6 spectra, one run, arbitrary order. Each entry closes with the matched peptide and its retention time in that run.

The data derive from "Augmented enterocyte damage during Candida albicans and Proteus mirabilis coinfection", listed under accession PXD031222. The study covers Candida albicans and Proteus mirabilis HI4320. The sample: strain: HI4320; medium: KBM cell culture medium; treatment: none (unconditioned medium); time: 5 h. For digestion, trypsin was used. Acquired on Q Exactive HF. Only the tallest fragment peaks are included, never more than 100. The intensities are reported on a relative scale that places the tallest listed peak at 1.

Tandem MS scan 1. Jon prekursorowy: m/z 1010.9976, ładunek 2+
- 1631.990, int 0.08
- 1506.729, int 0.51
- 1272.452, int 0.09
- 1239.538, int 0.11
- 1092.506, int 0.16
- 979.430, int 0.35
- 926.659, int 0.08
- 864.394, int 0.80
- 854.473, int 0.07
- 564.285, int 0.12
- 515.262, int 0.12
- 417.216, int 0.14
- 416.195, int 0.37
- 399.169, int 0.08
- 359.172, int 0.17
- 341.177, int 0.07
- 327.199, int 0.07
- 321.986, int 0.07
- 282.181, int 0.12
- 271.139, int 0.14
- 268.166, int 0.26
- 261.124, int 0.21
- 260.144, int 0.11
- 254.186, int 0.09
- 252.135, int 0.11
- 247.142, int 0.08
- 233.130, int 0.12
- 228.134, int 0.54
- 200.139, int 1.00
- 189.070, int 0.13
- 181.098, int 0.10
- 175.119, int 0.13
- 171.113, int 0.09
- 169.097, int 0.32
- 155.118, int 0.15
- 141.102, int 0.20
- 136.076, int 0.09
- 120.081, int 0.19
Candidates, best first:
  NIMGVPAVFLN(+0.98)GNEFGQGR: almost certain, 99%
Annotation: {"Imm-F": 120.081, "int(PA-28)": 141.102, "int(PA)": 169.097, "int(AV)": 171.113, "y1": 175.119, "int(MG)": 189.070, "a2": 200.139, "b2": 228.134, "int(VF)": 247.142, "int(VPA)": 268.166, "b3": 359.172, "b4-17": 399.169, "b4": 416.195, "y4": 417.216, "b5": 515.262, "y5": 564.285, "y8": 864.394, "y9": 979.430, "y10": 1092.506, "y14": 1506.729}
Retention time: 156.3 min

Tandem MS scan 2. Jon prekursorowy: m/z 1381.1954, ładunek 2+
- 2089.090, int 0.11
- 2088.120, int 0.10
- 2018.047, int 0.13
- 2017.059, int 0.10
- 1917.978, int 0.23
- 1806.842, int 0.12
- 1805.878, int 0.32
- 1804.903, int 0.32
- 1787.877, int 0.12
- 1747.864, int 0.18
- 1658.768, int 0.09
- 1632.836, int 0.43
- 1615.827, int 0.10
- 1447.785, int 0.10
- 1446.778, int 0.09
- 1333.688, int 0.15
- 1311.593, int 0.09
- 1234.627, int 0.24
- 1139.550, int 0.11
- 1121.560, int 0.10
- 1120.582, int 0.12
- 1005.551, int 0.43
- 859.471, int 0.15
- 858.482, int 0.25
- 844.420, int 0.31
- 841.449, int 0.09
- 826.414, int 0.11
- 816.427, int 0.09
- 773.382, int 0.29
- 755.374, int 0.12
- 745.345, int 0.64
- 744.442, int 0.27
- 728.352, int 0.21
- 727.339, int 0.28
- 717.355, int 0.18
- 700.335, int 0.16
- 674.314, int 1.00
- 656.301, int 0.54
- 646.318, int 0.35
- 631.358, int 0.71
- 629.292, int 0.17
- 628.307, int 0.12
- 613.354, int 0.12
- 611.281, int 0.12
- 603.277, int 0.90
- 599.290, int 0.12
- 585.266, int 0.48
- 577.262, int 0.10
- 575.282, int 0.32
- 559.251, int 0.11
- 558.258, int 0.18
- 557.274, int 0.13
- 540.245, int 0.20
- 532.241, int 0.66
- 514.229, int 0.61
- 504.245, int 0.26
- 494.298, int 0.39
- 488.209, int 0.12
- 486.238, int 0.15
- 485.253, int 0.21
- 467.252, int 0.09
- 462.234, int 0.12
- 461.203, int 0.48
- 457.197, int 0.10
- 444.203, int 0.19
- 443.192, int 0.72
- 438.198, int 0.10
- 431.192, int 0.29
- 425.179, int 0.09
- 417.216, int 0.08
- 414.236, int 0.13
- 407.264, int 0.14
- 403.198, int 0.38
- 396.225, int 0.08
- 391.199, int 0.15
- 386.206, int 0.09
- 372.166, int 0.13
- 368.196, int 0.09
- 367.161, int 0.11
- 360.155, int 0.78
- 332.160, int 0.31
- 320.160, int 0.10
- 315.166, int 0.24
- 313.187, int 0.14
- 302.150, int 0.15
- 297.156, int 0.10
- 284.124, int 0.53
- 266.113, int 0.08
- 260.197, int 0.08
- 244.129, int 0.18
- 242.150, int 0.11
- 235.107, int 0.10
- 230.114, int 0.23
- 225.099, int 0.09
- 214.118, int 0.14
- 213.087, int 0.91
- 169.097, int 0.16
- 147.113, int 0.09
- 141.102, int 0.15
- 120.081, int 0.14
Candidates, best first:
  APDFTAAAVLGN(+0.98)GEIVNDFNLHSFIK: almost certain, 99%
Annotation: {"Imm-F": 120.081, "a2": 141.102, "y1": 147.113, "b2": 169.097, "int(PD)": 213.087, "int(VN)": 214.118, "int(HS)": 225.099, "int(SF)": 235.107, "int(AAV)": 242.150, "int(TAA)": 244.129, "y2": 260.197, "b3-18": 266.113, "b3": 284.124, "int(FTA-18)": 302.150, "int(AAAV)": 313.187, "int(TAAA)": 315.166, "int(FTA)": 320.160, "int(PDF)": 360.155, "int(HSF)": 372.166, "int(FTAA)": 391.199, "a4": 403.198, "y3": 407.264, "b4": 431.192, "int(PDFT)": 461.203, "int(LHSF)": 485.253, "y4": 494.298, "a5": 504.245, "b5-18": 514.229, "b5": 532.241, "a6": 575.282, "b6-18": 585.266, "b6": 603.277, "y5": 631.358, "a7": 646.318, "b7-18": 656.301, "b7": 674.314, "a8": 717.355, "b8-18": 727.339, "y6": 744.442, "b8": 745.345, "a9": 816.427, "b9-18": 826.414, "y7-17": 841.449, "b9": 844.420, "y7": 858.482, "y8": 1005.551, "y9": 1120.582, "y10": 1234.627, "y11": 1333.688, "y12": 1446.778, "y12 13C": 1447.785, "y14": 1632.836, "y15": 1747.864, "y17": 1917.978}
Retention time: 165.2 min

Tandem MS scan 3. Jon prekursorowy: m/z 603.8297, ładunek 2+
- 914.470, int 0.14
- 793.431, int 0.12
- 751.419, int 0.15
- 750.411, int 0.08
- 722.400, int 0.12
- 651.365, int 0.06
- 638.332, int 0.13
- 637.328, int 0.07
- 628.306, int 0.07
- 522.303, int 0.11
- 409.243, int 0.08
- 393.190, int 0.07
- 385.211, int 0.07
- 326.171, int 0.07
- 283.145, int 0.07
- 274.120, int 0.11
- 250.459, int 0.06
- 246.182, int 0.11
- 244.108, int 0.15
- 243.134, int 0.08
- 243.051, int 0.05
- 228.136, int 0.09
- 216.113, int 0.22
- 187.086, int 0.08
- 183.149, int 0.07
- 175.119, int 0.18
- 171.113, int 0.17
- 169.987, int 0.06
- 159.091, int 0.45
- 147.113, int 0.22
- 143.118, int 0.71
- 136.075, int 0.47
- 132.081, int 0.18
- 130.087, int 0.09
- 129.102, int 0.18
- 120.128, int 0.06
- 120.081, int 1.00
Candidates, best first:
  AVGWAALEYVK: almost certain, 99%
Annotation: {"y1-18": 129.102, "y1-17": 130.087, "Imm-Y": 136.075, "a2": 143.118, "y1": 147.113, "Imm-W": 159.091, "b2": 171.113, "int(GW-28)": 216.113, "b3": 228.136, "int(LE)": 243.134, "int(GW)": 244.108, "y2": 246.182, "y3": 409.243, "y5": 651.365, "y6": 722.400, "y7": 793.431}
Retention time: 112.7 min

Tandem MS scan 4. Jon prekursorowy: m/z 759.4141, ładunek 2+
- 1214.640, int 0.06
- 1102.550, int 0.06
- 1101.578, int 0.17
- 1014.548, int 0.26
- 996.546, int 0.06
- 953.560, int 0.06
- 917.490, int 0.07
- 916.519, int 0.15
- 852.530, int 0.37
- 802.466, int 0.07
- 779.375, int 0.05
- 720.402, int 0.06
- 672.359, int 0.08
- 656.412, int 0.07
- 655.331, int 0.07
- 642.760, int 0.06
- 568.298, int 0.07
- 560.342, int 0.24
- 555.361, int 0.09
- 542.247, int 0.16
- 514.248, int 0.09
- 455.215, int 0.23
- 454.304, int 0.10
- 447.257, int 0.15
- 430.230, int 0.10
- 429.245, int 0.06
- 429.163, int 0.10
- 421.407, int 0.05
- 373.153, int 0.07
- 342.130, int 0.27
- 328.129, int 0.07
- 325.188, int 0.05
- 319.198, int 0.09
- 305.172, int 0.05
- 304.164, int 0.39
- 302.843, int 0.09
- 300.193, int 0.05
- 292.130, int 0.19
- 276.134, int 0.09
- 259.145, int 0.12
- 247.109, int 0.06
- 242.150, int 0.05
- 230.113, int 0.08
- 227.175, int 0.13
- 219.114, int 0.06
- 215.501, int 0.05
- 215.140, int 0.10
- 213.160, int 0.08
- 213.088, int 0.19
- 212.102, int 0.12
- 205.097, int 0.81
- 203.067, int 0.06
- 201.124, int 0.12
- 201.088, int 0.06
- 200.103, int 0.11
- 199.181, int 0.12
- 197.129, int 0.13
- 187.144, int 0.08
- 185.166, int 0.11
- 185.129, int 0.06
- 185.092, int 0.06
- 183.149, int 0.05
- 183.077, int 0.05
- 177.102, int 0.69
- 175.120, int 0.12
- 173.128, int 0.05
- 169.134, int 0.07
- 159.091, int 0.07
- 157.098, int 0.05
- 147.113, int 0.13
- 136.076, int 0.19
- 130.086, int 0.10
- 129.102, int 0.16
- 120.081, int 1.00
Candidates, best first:
  GFVISPDEILQTAK: almost certain, 99%
Annotation: {"Imm-F": 120.081, "y1-18": 129.102, "y1-17": 130.086, "y1": 147.113, "int(SP-28)": 157.098, "a2": 177.102, "int(SP)": 185.092, "int(VI-28)": 185.166, "int(IL-28)": 199.181, "y2-17": 201.124, "b2": 205.097, "int(QT-18)": 212.102, "int(PD)": 213.088, "int(VI)": 213.160, "int(IL)": 227.175, "int(QT)": 230.113, "int(LQ)": 242.150, "int(VIS)": 300.193, "b3": 304.164, "y3": 319.198, "int(PDE)": 342.130, "int(SPDE)": 429.163, "y4-18": 429.245, "y4-17": 430.230, "y4": 447.257, "int(PDEI)": 455.215, "y5": 560.342, "int(PDEIL)": 568.298, "y7": 802.466, "y8": 917.490, "y9-18": 996.546, "y9": 1014.548, "y10": 1101.578}
Retention time: 145.1 min

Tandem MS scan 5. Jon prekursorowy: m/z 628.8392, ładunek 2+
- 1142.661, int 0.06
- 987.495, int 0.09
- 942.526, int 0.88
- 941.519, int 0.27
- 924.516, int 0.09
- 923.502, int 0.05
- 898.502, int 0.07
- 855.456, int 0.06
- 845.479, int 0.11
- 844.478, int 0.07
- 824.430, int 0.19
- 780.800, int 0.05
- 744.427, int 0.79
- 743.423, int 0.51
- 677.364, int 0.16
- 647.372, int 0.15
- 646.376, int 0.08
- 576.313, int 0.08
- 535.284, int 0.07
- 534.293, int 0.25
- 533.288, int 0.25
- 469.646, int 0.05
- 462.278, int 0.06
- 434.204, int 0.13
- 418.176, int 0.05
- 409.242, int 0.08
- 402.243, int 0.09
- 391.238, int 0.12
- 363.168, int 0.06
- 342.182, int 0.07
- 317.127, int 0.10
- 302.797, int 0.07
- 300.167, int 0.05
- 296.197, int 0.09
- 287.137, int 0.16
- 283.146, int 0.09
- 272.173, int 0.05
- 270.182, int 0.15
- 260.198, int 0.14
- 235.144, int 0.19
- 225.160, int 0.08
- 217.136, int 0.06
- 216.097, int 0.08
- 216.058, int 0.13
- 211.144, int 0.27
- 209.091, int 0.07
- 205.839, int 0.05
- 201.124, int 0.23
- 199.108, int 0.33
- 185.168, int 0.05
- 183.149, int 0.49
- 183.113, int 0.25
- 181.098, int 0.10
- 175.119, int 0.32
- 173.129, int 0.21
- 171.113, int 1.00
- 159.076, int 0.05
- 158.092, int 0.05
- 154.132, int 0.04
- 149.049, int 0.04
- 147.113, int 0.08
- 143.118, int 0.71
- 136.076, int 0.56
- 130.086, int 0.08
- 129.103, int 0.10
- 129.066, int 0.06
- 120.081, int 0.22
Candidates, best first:
  GLVYFTNAMLK: almost certain, 99%
Annotation: {"Imm-F": 120.081, "y1-18": 129.103, "y1-17": 130.086, "Imm-Y": 136.076, "a2": 143.118, "y1": 147.113, "b2": 171.113, "y2": 260.198, "b3": 270.182, "int(TNA)": 287.137, "int(NAM)": 317.127, "int(FTN)": 363.168, "y3": 391.238, "int(TNAM)": 418.176, "int(FTNA)": 434.204, "y4": 462.278, "y5": 576.313, "y6": 677.364, "y7": 824.430, "y8": 987.495}
Retention time: 117.9 min

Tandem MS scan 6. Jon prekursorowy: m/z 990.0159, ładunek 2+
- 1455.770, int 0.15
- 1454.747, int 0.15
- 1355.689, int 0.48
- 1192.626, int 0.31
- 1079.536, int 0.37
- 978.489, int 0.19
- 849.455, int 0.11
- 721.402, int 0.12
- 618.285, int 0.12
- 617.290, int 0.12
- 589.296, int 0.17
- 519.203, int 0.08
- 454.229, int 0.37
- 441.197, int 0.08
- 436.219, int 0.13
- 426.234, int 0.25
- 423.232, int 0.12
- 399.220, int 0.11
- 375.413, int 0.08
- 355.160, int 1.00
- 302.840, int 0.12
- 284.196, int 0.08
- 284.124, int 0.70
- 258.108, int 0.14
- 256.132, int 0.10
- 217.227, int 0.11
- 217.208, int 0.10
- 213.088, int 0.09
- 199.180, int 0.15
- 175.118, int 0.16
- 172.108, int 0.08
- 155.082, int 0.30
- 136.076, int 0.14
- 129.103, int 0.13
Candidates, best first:
  VAPGEAVYITEQGQLFTR: almost certain, 99%
Annotation: {"Imm-Y": 136.076, "y1": 175.118, "int(GEA)": 258.108, "int(PGE)": 284.124, "int(APGE)": 355.160, "y3": 423.232, "a5": 426.234, "b5-18": 436.219, "b5": 454.229, "int(PGEAVY)": 617.290, "y6": 721.402, "y7": 849.455, "y8": 978.489, "y9": 1079.536, "y10": 1192.626, "y11": 1355.689, "y12": 1454.747}
Retention time: 129.2 min